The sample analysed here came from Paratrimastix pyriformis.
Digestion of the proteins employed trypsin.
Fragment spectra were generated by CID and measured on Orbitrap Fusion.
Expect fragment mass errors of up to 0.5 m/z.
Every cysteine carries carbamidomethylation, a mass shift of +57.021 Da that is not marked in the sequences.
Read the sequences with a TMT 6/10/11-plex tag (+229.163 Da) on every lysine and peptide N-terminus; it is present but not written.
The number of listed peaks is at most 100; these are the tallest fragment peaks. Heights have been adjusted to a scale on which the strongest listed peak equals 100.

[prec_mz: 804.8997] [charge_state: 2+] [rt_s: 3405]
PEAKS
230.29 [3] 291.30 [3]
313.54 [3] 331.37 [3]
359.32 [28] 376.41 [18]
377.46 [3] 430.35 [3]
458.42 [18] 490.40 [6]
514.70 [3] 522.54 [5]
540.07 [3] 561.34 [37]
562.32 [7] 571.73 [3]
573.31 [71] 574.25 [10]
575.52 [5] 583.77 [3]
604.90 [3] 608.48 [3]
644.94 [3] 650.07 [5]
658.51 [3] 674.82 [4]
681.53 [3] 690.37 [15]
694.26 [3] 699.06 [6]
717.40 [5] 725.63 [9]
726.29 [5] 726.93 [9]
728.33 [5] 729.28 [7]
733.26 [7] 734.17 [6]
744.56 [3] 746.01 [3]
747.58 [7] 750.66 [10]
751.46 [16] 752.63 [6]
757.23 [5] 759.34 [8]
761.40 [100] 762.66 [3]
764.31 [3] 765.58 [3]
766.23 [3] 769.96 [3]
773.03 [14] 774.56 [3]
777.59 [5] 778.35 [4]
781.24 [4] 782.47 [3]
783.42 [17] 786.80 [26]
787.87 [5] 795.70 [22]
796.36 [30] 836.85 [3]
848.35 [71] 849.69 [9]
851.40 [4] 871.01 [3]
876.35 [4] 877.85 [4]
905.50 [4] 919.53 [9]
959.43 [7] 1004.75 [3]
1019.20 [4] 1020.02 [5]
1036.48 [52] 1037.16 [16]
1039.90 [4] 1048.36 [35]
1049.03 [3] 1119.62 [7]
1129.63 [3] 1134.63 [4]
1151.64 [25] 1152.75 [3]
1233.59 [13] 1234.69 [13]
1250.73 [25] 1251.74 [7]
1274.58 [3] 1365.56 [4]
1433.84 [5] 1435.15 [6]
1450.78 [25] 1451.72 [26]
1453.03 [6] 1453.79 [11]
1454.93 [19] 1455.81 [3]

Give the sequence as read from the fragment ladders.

In neutral form, the 2+ precursor at m/z 804.8997 has a mass of 1607.785 Da.

Reading the y ions from the C-terminus, with water plus a proton (19.018) as the start:
y1 376.41: +357.39 = K(+229.16)
y2 490.40: +113.99 = N
y3 561.34: +70.94 = A
y4 690.37: +129.03 = E
y5 761.40: +71.03 = A
y6 876.35: +114.95 = D
y7 1036.48: +160.13 = C(+57.02)
y8 1151.64: +115.16 = D
y9 1250.73: +99.09 = V
Last y -> MH+ (whole peptide): 358.06 = E with the terminal +229.16

Take a proton (1.007) as the start and read the b series from the N-terminus:
b2 458.42: +457.41 = a gap that could be D + L/I, or E + V, or M + P, or N + N, after taking off the terminal +229.16
b3 573.31: +114.89 = D
b4 733.26: +159.95 = C(+57.02)
b5 848.35: +115.09 = D
b6 919.53: +71.18 = A
b7 1048.36: +128.83 = E
b8 1119.62: +71.26 = A
b9 1233.59: +113.97 = N
From the last b ion to the whole peptide (MH+ - H2O): 357.19 = K(+229.16)

Spectrum assigned to EVDCDAEANK (calc. 1607.787 Da).

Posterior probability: 99%
Fragment assignments:
359.32	b1 or y1-NH3
376.41	y1
377.46	y1 13C
430.35	a2
458.42	b2
490.40	y2
561.34	y3
562.32	y3 13C
573.31	b3
574.25	b3 13C
690.37	y4
733.26	b4
761.40	y5
795.70	precursor-H2O++
848.35	b5
876.35	y6
919.53	b6
1036.48	y7
1048.36	b7
1119.62	b8
1151.64	y8
1152.75	y8 13C
1233.59	b9
1234.69	b9 13C
1250.73	y9
1251.74	y9 13C